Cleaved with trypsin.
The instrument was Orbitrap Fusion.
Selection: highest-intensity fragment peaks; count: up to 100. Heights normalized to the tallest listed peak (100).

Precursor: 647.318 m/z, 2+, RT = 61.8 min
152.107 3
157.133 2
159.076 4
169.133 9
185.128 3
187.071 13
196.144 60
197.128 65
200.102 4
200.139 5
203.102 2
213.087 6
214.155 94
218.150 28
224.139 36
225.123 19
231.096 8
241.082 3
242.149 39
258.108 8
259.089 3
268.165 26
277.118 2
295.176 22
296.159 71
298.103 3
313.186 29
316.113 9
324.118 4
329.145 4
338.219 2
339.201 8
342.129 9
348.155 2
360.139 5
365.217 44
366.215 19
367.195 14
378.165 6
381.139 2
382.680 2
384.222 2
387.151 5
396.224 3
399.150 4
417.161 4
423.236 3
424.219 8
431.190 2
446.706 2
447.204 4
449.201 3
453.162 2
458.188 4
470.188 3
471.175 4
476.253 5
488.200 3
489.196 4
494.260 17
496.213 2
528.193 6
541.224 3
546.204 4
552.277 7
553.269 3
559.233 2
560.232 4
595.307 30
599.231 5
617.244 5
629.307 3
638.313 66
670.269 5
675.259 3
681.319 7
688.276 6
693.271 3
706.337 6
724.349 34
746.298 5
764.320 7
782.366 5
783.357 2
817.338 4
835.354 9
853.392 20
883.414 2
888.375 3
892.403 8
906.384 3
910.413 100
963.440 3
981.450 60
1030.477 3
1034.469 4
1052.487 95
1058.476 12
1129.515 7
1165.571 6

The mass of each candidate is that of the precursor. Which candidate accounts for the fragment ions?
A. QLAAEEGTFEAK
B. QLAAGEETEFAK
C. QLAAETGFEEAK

B = QLAAGEETEFAK. Matching b and y ions: 10 for A, 13 for B and 8 for C.

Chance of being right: 0.99
Interpreted peaks:
| m/z | ion |
|---|---|
| 157.133 | int(LA-CO) |
| 159.076 | int(GE-CO) |
| 185.128 | int(LA) |
| 187.071 | int(GE) |
| 200.102 | int(AAG) |
| 200.139 | y2-H2O |
| 203.102 | int(ET-CO) |
| 213.087 | int(ET-H2O) |
| 214.155 | a2 |
| 218.150 | y2 |
| 224.139 | b2-H2O |
| 225.123 | b2-NH3 |
| 231.096 | int(ET) |
| 242.149 | b2 |
| 258.108 | int(AGE) |
| 277.118 | int(EF) |
| 295.176 | b3-H2O |
| 296.159 | b3-NH3 |
| 298.103 | int(GEE-H2O) |
| 313.186 | b3 |
| 316.113 | int(GEE) |
| 329.145 | int(AAGE) |
| 342.129 | int(EET-H2O) |
| 348.155 | int(EFA) |
| 360.139 | int(EET) |
| 365.217 | y3 |
| 366.215 | b4-H2O |
| 367.195 | b4-NH3 |
| 378.165 | int(TEF) |
| 384.222 | b4 |
| 387.151 | int(AGEE) |
| 417.161 | int(GEET) |
| 423.236 | b5-H2O |
| 424.219 | b5-NH3 |
| 446.706 | y8-H2O^2+ |
| 449.201 | int(TEFA) |
| 476.253 | y4-H2O |
| 494.260 | y4 |
| 552.277 | b6-H2O |
| 595.307 | y5 |
| 638.313 | prec-H2O^2+ |
| 681.319 | b7-H2O |
| 706.337 | y6-H2O |
| 724.349 | y6 |
| 782.366 | b8-H2O |
| 783.357 | b8-NH3 |
| 853.392 | y7 |
| 892.403 | y8-H2O |
| 910.413 | y8 |
| 963.440 | y9-H2O |
| 981.450 | y9 |
| 1034.469 | y10-H2O |
| 1052.487 | y10 |
| 1058.476 | b10-H2O |
| 1129.515 | b11-H2O |
| 1165.571 | y11 |